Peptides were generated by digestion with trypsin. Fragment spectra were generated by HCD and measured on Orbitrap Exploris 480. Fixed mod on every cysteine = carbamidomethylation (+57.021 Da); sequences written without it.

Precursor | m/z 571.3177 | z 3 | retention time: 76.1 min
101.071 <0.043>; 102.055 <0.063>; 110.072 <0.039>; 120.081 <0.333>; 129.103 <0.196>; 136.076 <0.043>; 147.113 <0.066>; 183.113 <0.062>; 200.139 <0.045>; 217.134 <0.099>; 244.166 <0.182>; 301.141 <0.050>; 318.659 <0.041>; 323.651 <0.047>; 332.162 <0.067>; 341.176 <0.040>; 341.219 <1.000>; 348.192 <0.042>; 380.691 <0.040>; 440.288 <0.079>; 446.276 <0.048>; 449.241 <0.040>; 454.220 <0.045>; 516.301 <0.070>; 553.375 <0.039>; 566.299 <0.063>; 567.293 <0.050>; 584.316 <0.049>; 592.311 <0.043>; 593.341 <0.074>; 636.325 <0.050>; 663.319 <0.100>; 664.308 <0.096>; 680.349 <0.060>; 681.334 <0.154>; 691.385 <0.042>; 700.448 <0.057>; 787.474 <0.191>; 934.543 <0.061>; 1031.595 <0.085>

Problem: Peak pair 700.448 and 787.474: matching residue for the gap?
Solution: A difference of 87.026 is observed; it matches serine (S), residue mass 87.032.

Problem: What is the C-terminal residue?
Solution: Lysine (K).

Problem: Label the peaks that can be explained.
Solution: [(147.113, "y1"), (244.166, "y2"), (341.219, "y3"), (440.288, "y4"), (553.375, "y5"), (700.448, "y6"), (787.474, "y7"), (934.543, "y8"), (1031.595, "y9"), (516.301, "y9^2"), (567.293, "b5"), (681.334, "b6"), (129.103, "y1-H2O"), (663.319, "b6-H2O"), (664.308, "b6-NH3"), (332.162, "b6-H2O^2"), (380.691, "b7-H2O^2"), (183.113, "a2"), (348.192, "internal-SFL"), (592.311, "internal-PFSFL"), (691.385, "internal-PFSFLV"), (101.071, "imm Q"), (120.081, "imm F")]

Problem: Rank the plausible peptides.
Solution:
1) (pyro)-QVKNNNPFSFLVPPK (prob. 0.90)

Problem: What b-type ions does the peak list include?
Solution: b5 and b6.

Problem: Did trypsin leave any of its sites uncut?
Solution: The number of missed sites is 1: after K3.

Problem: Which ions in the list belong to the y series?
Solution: y1, y2, y3, y4, y5, y6, y7, y8 and y9.

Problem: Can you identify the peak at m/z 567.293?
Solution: At m/z 567.293 the ion is b5, which denotes the first 5 residues (QVKNN), charge 1+.